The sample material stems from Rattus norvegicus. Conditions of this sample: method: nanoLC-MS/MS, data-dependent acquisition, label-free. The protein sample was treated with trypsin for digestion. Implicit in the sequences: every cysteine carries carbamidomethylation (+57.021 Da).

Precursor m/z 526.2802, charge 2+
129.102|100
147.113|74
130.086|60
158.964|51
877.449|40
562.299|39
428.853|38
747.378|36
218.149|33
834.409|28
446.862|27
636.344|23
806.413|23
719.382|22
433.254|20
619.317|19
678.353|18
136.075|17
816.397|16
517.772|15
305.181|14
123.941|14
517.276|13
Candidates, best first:
1) RYIEGQSAK 0.99
Modifications: none | Formula: C45H74N14O15 | Bonds covered: 6 of 8 | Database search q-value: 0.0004 | Precursor neutral mass: 1050.546 Da
Assigned peaks:
y1-H2O 129.102
y1-NH3 130.086
immonium Y 136.075
y1 147.113
y2 218.149
y3 305.181
b3 433.254
p-H2O(2+) 517.276
b4 562.299
b5 619.317
a6 719.382
b6 747.378
a7 806.413
b7-H2O 816.397
b7 834.409